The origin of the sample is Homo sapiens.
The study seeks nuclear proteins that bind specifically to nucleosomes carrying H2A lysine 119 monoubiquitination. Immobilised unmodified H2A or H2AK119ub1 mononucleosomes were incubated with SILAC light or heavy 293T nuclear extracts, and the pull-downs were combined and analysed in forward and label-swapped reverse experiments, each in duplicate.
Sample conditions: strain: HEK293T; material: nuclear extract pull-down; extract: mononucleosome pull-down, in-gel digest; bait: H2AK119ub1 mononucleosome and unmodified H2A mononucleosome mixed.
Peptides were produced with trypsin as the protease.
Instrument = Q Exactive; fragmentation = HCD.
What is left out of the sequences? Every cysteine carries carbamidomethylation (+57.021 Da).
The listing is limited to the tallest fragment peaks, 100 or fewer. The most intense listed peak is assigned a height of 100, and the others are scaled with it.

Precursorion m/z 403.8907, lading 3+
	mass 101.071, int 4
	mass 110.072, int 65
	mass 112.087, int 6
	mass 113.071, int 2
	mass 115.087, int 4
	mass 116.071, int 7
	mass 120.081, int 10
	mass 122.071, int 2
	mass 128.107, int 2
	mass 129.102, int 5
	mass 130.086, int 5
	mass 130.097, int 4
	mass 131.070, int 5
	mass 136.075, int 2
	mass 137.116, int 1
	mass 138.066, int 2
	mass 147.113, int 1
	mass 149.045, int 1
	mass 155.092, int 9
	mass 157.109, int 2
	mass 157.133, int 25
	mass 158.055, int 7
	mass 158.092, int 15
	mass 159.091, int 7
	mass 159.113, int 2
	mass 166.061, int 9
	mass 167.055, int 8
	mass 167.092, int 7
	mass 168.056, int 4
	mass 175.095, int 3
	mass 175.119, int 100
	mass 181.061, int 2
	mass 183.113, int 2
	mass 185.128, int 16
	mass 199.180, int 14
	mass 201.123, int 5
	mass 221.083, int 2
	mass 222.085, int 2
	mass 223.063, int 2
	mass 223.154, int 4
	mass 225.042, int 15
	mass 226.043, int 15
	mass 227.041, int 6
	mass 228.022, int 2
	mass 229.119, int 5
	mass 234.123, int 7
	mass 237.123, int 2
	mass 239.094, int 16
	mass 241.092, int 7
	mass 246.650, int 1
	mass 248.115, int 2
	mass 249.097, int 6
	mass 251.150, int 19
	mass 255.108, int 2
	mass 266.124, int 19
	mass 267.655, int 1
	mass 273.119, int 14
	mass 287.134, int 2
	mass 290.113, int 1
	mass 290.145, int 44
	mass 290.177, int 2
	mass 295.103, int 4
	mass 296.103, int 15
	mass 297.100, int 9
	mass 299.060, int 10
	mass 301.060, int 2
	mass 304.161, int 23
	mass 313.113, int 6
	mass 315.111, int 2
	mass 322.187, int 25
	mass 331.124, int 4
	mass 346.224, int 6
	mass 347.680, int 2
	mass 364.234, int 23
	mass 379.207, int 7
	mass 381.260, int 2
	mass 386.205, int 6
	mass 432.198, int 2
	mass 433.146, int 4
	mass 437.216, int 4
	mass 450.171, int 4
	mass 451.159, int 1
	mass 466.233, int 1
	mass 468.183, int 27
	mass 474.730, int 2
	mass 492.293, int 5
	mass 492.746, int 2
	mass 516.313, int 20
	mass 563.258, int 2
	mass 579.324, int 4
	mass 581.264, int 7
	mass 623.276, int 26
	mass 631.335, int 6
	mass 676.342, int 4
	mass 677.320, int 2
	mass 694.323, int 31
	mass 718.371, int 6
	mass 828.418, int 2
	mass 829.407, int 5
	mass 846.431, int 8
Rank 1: LIHQSDIIDR [0.95]; else LHIQSDIIDR [0.05]
These differ by one swap of neighbours.
Formula: C52H88N16O17 | Calculated monoisotopic mass: 1208.6513 Da | Bond coverage: 6 of 9 | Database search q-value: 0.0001 | Source protein: Cytosolic carboxypeptidase 1 (AGTPBP1, Q9UPW5) | Location: 682-691 | Species: Homo sapiens | Observed mass: 1208.650 Da | Stretches of unproven order: L1-H3
Peak assignments for the first candidate: 175.119 y1, 290.145 y2, 516.313 y4, 631.335 y5, 718.371 y6, 846.431 y7, 364.234 b3, 492.293 b4, 246.650 b4++, 579.324 b5, 347.680 b6++, 157.109 y1-H2O, 158.092 y1-NH3, 273.119 y2-NH3, 386.205 y3-NH3, 828.418 y7-H2O, 829.407 y7-NH3, 346.224 b3-H2O, 676.342 b6-H2O, 677.320 b6-NH3, 199.180 a2, 313.113 int. QSD-H2O, 331.124 int. QSD, 379.207 int. IHQ, 468.183 int. HQSD, 101.071 imm(Q), 110.072 imm(H), 112.087 imm(R-NH3)